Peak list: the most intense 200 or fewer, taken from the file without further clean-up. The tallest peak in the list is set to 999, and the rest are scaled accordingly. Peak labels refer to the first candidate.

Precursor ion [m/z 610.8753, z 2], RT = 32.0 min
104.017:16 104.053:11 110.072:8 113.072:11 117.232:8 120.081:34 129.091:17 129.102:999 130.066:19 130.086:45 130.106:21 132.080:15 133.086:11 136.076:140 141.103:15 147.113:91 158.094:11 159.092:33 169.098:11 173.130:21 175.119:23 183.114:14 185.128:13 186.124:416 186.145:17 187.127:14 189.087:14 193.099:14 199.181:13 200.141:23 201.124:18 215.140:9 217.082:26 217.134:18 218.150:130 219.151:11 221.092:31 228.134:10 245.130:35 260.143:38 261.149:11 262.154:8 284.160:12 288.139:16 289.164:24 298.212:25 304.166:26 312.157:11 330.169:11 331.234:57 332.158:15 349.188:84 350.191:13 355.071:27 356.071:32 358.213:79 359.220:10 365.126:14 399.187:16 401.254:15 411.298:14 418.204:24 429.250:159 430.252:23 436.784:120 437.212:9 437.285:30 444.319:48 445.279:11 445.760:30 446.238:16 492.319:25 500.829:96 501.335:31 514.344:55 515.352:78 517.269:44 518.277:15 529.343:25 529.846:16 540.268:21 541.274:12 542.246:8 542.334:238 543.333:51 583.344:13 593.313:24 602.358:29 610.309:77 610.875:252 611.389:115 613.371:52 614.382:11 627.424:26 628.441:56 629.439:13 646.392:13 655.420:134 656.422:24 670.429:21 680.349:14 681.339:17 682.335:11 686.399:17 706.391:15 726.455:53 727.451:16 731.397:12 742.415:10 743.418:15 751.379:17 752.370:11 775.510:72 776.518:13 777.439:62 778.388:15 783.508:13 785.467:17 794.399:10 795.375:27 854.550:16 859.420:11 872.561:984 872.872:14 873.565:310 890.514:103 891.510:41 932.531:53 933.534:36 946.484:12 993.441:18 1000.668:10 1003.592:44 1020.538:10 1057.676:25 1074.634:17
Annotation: imm(F) = 120.08, y1-18 = 129.10, y1-17 = 130.09, y1-18 M+1 = 130.11, imm(Y) = 136.08, y1 = 147.11, LA internal = 185.13, GK internal = 186.12, GK internal M+1 = 187.13, a2 = 193.10, y2-18 = 200.14, y2-17 = 201.12, PF-28 internal = 217.13, y2 = 218.15, y2 M+1 = 219.15, b2 = 221.09, PF internal = 245.13, LAL internal = 298.21, y3 = 331.23, b3-17 = 332.16, b3 = 349.19, b3 M+1 = 350.19, PFL internal = 358.21, PFL internal M+1 = 359.22, LALI internal = 411.30, PFLA internal = 429.25, PFLA internal M+1 = 430.25, y8^2 = 436.78, y8^2 M+1 = 437.29, y4 = 444.32, FLAL internal = 445.28, b8^2 = 445.76, b4 = 446.24, y9-17^2 = 492.32, y9^2 = 500.83, y9^2 M+1 = 501.34, y5 = 515.35, y10^2 = 529.34, y10^2 M+1 = 529.85, PFLAL internal = 542.33, PFLAL internal M+1 = 543.33, b5 = 593.31, p-17^2 = 602.36, p^2 = 610.88, y6 = 628.44, y6 M+1 = 629.44, PFLALI internal = 655.42, PFLALI internal M+1 = 656.42, b6 = 706.39, y7 = 775.51, y7 M+1 = 776.52, y8 = 872.56, y8 M+1 = 873.57, b8 = 890.51, b8 M+1 = 891.51, b9 = 1003.59, y10 = 1057.68, b10 = 1074.63
Top hit: YGKPFLALIAK, secure
Elemental formula: C61H97N13O13
Error: +2.6 ppm
Bond coverage: 10 of 10
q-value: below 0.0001
Neutral mass: 1219.736 Da
Order not shown by the fragments: none

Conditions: Organisms in this study: Cellulophaga lytica and Pseudosulfitobacter pseudonitzschiae. Experimental condition: material: cells from agar colonies; medium: RMAR agar (1.2% agar). The protein sample was treated with trypsin for digestion. Fragmentation was carried out by HCD, with Orbitrap Exploris 480 as the instrument.